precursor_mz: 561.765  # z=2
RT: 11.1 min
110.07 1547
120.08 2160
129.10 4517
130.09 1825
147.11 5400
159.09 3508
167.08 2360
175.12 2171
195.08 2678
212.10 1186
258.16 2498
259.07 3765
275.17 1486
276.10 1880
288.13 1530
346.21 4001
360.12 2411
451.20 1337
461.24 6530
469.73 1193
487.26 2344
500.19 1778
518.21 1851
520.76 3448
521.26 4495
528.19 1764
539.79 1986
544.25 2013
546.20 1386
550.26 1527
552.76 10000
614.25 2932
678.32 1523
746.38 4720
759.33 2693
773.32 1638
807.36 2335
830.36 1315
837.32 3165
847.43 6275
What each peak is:
  129.10 y1-H2O
  130.09 y1-NH3
  147.11 y1
  159.09 imm W
  212.10 b2-CH4SO
  259.07 b2-NH3
  275.17 y2
  276.10 b2
  288.13 internal TW
  346.21 y3
  360.12 b3-NH3
  461.24 y4
  546.20 b4-NH3
  552.76 precursor-H2O++
  746.38 y6
  847.43 y7
Likeliest peptide: QM(ox)TWVDAQK
Confidence: 99%
Other candidates: none found
Formula: C48H75N13O16S | Intensity explained: 53% | Neutral mass: 1121.515 Da

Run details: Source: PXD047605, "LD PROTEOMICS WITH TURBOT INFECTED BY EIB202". Sample: Scophthalmus maximus. Sample conditions: material: liver lipid droplets; time: 48 hours post-injection; treatment: PBS injection (control). Enzymatic digestion was performed using trypsin. Recorded with HCD fragmentation (instrument: Q Exactive HF).